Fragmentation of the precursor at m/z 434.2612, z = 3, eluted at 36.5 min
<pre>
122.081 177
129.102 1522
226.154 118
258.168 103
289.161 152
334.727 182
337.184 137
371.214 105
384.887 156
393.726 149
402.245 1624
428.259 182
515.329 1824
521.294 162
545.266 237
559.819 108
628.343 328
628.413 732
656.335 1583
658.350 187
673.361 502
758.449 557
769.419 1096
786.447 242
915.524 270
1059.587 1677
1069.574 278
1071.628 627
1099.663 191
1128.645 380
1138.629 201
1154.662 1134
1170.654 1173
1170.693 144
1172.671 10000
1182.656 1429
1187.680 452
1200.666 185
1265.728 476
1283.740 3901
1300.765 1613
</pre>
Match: KTRTGELINRL (99%)
Mods: none; Precursor error: -0.4 ppm; Explained intensity: 62%; Bonds covered: 6 of 10; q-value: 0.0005; Protein: ATP-binding cassette sub-family B member 10, mitochondrial (ABCB10, Q9NRK6); Residues: 265-275; Organism: Homo sapiens; Measured neutral mass: 1299.762 Da; Residues the ladder does not order: T4-E6, N9-L11
Peak annotations: {"402.245": "y(3)", "515.329": "y(4)", "258.168": "y(4)++", "628.413": "y(5)", "915.524": "y(8)", "1071.628": "y(9)", "1172.671": "y(10)", "673.361": "b(6)", "337.184": "b(6)++", "786.447": "b(7)", "393.726": "b(7)++", "1154.662": "y(10)-H2O", "656.335": "b(6)-NH3", "769.419": "b(7)-NH3", "758.449": "a(7)", "428.259": "prec-H2O+++", "1300.765": "prec"}

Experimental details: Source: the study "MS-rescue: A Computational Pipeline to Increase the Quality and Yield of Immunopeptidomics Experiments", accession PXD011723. Organism: Homo sapiens. Protease treatment was omitted before the peptides were measured. The data come from Orbitrap Fusion Lumos.